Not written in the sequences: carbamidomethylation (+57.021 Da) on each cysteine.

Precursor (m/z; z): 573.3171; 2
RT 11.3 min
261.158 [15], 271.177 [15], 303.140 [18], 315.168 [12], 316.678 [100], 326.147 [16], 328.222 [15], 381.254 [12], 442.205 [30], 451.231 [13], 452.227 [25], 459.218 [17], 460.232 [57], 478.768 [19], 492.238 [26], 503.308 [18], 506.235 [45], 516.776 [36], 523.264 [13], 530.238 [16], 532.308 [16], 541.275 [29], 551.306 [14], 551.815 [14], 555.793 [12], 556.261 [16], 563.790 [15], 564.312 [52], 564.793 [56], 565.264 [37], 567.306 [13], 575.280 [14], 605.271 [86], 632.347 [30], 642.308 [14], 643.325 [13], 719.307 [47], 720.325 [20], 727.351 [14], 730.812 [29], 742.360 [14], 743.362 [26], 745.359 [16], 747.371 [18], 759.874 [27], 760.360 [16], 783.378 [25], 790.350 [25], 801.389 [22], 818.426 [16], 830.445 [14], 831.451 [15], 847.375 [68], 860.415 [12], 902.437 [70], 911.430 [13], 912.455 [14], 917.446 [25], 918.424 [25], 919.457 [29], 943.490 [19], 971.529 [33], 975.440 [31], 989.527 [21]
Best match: LLTADETARR
Confidence: 0.99
Modified residues: none
Formula: C47H84N16O17
Error: -0.3 ppm
Cleavages seen: 7 of 9
Protein: Conserved domain protein (MXAN_3291, Q1D783)
Species: Myxococcus xanthus
Precursor neutral mass: 1144.620 Da
Peaks accounted for:
316.678 → y5²⁺
902.437 → y8-NH3
460.232 → y8²⁺
564.793 → precursor-NH3²⁺
564.312 → precursor-H2O²⁺
516.776 → y9²⁺
971.529 → b9
632.347 → y5
919.457 → y8
801.389 → y7-NH3
503.308 → y4
747.371 → y6
818.426 → y7
328.222 → b3
643.325 → b6
451.231 → y8-H2O²⁺
381.254 → b4-H2O
Probable co-eluting peptide: GLGAGANPEM(ox)GR/2 at m/z 573.27, with b7 541.275, y5 605.271, y7 790.350, y8 847.375

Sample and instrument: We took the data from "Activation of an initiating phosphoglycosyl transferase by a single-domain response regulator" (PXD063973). Taxonomy: Myxococcus xanthus DK 1622. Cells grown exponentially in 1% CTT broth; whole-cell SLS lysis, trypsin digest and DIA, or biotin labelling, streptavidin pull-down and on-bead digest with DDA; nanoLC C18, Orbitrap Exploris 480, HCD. Conditions of this sample: strain: DK1622 background; material: cells. Proteins were digested with trypsin. Acquired on Orbitrap Exploris 480 with HCD.